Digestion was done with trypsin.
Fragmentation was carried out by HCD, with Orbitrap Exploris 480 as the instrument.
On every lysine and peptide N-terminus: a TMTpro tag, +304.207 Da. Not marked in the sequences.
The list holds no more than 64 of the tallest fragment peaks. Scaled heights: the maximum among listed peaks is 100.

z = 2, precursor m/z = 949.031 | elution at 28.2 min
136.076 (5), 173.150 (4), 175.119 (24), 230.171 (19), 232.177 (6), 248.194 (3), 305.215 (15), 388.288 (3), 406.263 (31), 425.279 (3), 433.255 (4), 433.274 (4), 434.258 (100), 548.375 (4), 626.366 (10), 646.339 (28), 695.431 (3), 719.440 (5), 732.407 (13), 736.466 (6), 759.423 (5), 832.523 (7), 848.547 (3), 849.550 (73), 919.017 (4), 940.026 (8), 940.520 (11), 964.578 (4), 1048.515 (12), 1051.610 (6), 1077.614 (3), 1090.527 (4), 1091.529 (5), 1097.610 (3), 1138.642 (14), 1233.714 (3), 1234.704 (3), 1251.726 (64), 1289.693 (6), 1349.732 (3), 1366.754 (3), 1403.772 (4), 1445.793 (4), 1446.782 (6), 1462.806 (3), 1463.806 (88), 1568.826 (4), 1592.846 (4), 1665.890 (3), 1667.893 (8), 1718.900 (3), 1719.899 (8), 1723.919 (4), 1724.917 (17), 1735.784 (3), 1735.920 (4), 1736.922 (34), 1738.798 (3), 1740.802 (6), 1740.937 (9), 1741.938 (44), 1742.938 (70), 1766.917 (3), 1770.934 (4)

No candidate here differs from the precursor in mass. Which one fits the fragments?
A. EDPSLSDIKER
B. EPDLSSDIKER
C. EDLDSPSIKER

Chosen: B (EPDLSSDIKER). Totals of matched b and y ions: 12 for A, 15 for B and 7 for C.

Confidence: firm
Peaks accounted for: 175.119 [y1], 305.215 [tag ion], 406.263 [a1], 434.258 [b1], 626.366 [y8 2+], 646.339 [b3], 719.440 [y3-NH3], 732.407 [y10 2+], 736.466 [y3], 759.423 [b4], 832.523 [y4-NH3], 849.550 [y4], 940.026 [precursor-H2O 2+], 940.520 [precursor-NH3 2+], 964.578 [y5], 1048.515 [b7], 1051.610 [y6], 1138.642 [y7], 1233.714 [y8-H2O], 1234.704 [y8-NH3], 1251.726 [y8], 1349.732 [y9-NH3], 1366.754 [y9], 1445.793 [y10-H2O], 1446.782 [y10-NH3], 1463.806 [y10]